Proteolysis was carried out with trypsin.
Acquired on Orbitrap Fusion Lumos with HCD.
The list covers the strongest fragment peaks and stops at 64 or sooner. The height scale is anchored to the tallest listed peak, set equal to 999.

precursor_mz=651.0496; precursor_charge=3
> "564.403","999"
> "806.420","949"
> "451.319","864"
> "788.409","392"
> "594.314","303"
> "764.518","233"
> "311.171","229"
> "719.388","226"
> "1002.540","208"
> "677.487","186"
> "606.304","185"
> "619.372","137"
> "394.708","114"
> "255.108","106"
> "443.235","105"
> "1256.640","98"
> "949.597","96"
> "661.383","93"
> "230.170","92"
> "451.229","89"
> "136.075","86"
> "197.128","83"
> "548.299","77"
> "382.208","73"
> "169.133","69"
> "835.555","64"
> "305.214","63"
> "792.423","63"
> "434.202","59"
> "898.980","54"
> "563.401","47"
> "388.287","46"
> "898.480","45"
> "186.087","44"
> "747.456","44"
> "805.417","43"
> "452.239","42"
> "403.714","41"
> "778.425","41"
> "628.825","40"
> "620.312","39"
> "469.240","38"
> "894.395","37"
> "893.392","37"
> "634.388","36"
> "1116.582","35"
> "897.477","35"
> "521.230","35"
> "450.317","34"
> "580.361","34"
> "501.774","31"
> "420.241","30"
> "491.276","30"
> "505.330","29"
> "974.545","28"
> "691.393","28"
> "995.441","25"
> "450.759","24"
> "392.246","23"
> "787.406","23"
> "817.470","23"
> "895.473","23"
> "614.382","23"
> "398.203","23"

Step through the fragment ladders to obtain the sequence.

Precursor (3+) at m/z 651.0496: neutral mass 1950.127 Da.

y series from the C-terminal end, starting value H2O + H+ (19.018):
y1 451.319: +432.301 = K(+304.21)
y2 564.403: +113.084 = L/I
y3 677.487: +113.084 = L/I
y4 764.518: +87.031 = S
y5 835.555: +71.037 = A
y6 949.597: +114.042 = N
Difference between MH+ and the last y ion: 1001.54 = a stretch that the mass alone does not identify

The b ions, taken from the N-terminus, build up from a proton (1.007):
b1 420.241: +419.234 = D with the terminal +304.21
b2 491.276: +71.035 = A
b3 606.304: +115.028 = D
b4 719.388: +113.084 = L/I
b5 806.420: +87.032 = S
b7 1002.540: +196.120 = tentatively P + V, order unknown
b8 1116.582: +114.042 = N

So far the sequence reads [TMTpro]-DADLS<gap 196.120>NASLLK[TMTpro], with masses in place of the unread parts. Each L may be isoleucine.

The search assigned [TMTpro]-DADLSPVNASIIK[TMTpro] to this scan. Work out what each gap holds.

PV weighs 196.121, for the gap of 196.120.
The peptide's calculated mass is 1950.128 Da.

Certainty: 99%
Ions assigned: [(564.403, "y2"), (806.420, "b5"), (451.319, "y1"), (788.409, "b5-18"), (764.518, "y4"), (311.171, "internal PVN"), (719.388, "b4"), (1002.540, "b7"), (677.487, "y3"), (606.304, "b3"), (1256.640, "b10-18"), (949.597, "y6"), (197.128, "internal PV"), (382.208, "internal PVNA"), (169.133, "internal PV-28"), (835.555, "y5"), (305.214, "cleaved tag"), (186.087, "internal NA"), (778.425, "a5"), (469.240, "internal PVNAS"), (1116.582, "b8"), (420.241, "b1"), (491.276, "b2"), (974.545, "a7"), (691.393, "a4"), (392.246, "a1"), (398.203, "internal SPVN")]